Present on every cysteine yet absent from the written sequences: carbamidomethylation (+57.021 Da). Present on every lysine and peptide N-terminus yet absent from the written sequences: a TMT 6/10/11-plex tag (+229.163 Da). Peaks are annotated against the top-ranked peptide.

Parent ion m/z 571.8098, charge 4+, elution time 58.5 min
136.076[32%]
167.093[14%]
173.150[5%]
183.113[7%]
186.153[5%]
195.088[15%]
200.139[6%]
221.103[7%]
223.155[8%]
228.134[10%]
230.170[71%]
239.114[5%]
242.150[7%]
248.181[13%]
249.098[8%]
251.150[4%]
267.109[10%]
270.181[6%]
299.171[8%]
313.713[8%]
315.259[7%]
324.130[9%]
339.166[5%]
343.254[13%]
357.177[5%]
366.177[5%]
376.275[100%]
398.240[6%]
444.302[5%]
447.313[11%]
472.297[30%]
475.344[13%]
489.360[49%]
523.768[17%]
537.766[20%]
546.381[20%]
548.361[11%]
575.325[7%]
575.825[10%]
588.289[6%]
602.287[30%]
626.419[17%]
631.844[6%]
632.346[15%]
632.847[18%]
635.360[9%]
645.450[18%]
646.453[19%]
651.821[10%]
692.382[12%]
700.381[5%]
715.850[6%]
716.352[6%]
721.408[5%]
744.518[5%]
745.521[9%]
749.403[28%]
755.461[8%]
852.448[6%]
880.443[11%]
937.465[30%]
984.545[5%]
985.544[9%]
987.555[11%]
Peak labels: 376.275 = y1 +K; 489.360 = y2 +I; 626.419 = y3 +H; 313.713 = y3++; 755.461 = y4 +E; 343.254 = b1 +L; 472.297 = b2 +E; 635.360 = b3 +Y; 692.382 = b4 +G; 749.403 = b5 +G; 880.443 = b6 +M; 937.465 = b7 +G; 537.766 = b8++ +H; 602.287 = b9++ +E; 651.821 = b10++ +V; 715.850 = b11++ +Q; 315.259 = a1; 444.302 = a2; 721.408 = a5; 852.448 = a6; 167.093 = GH-CO internal; 195.088 = GH internal; 200.139 = VQ-CO internal; 223.155 = HI-CO internal; 228.134 = VQ internal; 239.114 = HE-CO internal; 249.098 = HE-H2O internal; 251.150 = HI internal; 267.109 = HE internal; 324.130 = GHE internal; 339.166 = EVQ-H2O internal; 357.177 = EVQ internal; 366.177 = HEV internal; 136.076 = imm. Y; 230.170 = whole tag; 716.352 = b11++ 13C
Ranked matches:
1) LEYGGMGHEVQVEHIK	near certain
Molecular formula: C96[13C]8H164N24[15N]2O29S
Intensity explained: 69%
Cleavages seen: 15 of 15
Source protein: Carboxymethylenebutenolidase homolog (Cmbl, Q8R1G2)
Protein positions: 16-31
Organism: Mus musculus
Residues the ladder does not order: none

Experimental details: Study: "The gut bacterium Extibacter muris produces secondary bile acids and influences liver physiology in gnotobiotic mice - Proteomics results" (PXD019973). Sample species: Mus musculus. enzyme=trypsin. MS instrument: Q Exactive HF.